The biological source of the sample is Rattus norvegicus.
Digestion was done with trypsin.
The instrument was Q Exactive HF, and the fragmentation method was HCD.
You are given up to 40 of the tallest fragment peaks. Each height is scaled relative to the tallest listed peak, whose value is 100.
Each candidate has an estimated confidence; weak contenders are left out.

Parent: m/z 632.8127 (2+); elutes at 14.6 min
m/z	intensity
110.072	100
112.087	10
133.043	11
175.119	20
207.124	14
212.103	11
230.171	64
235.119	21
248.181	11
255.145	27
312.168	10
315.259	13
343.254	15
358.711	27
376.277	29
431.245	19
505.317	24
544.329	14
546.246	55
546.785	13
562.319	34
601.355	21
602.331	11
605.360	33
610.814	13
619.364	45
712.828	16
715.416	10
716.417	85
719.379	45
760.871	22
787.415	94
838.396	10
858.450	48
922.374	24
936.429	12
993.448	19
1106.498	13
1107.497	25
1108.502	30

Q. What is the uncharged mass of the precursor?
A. Result 1263.611 Da; calc: (m/z − 1.00728) × 2.

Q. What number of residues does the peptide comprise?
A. Residues: 10.

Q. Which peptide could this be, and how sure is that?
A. (tmt)-LSSSDC(cam)GGPR
Chance of being right: 0.99

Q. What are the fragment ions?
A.
* 175.119 = y(1)
* 546.246 = y(5)
* 922.374 = y(9)
* 343.254 = b(1)
* 719.379 = b(5)
* 936.429 = b(7)
* 993.448 = b(8)
* 255.145 = y(2)-NH3
* 312.168 = y(3)-NH3
* 315.259 = a(1)
* 212.103 = internal GGP
* 112.087 = immonium R-NH3
* 133.043 = immonium C(cam)
* 230.171 = whole tag